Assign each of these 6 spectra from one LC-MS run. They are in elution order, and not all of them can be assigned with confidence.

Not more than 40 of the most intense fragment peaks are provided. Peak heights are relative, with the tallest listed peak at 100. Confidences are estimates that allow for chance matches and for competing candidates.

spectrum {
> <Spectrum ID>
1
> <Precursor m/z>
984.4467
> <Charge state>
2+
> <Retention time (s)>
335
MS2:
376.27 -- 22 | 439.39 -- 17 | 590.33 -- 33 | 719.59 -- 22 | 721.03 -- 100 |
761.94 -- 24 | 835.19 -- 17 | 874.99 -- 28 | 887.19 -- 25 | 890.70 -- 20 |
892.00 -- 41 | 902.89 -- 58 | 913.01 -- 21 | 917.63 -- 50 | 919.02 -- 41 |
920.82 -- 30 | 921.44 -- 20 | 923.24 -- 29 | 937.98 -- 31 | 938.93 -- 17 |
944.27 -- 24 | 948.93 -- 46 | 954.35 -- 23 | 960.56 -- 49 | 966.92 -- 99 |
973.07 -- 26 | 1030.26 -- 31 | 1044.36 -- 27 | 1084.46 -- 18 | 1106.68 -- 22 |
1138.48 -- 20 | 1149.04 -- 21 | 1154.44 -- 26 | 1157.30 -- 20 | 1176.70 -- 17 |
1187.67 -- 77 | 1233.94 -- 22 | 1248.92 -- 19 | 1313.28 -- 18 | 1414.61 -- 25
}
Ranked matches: no confident match

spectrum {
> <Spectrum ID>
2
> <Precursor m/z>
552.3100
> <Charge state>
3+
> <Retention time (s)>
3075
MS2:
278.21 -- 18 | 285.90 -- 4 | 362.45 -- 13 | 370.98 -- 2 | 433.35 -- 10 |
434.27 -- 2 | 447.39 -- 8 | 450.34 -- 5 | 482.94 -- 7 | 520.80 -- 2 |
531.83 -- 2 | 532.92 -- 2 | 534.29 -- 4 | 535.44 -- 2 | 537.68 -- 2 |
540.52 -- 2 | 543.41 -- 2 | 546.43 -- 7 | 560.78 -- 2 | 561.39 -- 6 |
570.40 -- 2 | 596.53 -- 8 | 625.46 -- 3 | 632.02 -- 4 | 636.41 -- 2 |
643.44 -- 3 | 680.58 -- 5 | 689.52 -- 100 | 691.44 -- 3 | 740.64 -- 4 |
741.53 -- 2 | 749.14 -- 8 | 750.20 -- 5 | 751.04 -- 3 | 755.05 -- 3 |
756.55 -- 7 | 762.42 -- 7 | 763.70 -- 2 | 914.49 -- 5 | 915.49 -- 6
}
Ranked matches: none found

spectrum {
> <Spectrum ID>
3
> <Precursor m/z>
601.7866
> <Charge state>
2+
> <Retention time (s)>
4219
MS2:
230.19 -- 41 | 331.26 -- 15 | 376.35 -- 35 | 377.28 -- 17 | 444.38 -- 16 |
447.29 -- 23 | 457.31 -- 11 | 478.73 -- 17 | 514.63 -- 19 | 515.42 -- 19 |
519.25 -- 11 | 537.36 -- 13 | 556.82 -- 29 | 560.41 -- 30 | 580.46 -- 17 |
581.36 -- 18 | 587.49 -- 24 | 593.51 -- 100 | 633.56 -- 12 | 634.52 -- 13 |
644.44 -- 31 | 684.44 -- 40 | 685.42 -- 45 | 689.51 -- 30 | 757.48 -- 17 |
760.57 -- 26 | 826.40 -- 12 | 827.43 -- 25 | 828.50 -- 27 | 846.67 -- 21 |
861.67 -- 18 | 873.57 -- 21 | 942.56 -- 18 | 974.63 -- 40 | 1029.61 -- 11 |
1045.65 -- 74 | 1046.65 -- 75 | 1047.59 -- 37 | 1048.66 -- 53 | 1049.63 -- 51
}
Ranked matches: no reliable match

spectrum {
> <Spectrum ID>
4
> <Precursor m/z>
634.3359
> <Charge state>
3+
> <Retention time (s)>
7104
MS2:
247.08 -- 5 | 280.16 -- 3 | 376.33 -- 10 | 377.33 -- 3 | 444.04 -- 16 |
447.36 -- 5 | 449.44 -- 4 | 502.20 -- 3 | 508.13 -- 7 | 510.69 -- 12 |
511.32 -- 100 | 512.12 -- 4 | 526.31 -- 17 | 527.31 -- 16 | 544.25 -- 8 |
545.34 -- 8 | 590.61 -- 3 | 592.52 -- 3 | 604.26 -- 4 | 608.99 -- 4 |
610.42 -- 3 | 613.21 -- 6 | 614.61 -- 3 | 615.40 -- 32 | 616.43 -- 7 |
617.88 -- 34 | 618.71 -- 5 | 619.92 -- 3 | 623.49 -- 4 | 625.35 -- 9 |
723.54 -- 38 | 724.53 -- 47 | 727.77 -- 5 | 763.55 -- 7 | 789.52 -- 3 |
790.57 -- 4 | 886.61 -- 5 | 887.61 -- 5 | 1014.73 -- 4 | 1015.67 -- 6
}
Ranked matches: not identified

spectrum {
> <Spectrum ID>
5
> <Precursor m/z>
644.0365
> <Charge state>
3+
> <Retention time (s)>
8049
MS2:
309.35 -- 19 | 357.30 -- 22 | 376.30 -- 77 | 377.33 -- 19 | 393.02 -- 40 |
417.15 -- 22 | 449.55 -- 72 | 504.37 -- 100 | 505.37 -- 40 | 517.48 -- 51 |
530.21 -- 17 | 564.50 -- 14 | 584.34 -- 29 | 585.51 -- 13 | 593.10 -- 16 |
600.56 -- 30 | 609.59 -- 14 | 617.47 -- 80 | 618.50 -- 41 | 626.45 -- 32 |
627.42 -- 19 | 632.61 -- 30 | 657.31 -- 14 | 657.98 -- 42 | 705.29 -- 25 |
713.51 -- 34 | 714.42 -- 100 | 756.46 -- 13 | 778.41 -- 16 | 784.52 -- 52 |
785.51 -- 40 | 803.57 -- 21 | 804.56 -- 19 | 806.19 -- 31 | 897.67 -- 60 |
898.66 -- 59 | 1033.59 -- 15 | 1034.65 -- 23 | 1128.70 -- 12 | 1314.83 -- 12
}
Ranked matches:
- [TMT6plex]-VAAIEALNDGELQK[TMT6plex] isolated at M+1 (highly likely)
Backbone bonds with an ion: 8 of 13
Residues the ladder does not order: V1-I4, N8-D9, G10-E11
Identified fragments: 504.37 (y2) | 617.47 (y3) | 376.30 (y1) | 449.55 (b7^2+) | 897.67 (b7) | 784.52 (b6) | 618.50 (y3 M+1) | 505.37 (y2 M+1) | 713.51 (b5 or b12^2+) | 584.34 (b4) | 357.30 (b5^2+) | 803.57 (y5) | 377.33 (y1 M+1) | 309.35 (y3^2+) | 657.31 (b11^2+) | 756.46 (y12-18^2+ or a6) | 585.51 (b4 M+1) | 1128.70 (y8-17)

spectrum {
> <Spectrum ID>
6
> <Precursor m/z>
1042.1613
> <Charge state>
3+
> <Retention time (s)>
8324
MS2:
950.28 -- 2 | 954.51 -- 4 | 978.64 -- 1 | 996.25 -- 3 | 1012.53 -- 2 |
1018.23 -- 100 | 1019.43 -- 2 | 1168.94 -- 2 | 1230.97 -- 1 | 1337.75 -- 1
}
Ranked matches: unidentified

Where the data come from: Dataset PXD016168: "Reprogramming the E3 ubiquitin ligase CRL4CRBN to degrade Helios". The sample was obtained from Homo sapiens. Recorded for this sample: run type: fraction series; strain: Jurkat; material: cells; health: T-cell acute lymphoblastic leukemia cell line; time: 4 hours; tmt channels: vehicle (DMSO) x3, ALV1 1 µM, ALV2 1 µM; fraction: 17. Proteolysis was carried out with trypsin. Setup: Orbitrap Fusion Lumos, CID. Expect fragment mass errors of up to 0.5 m/z.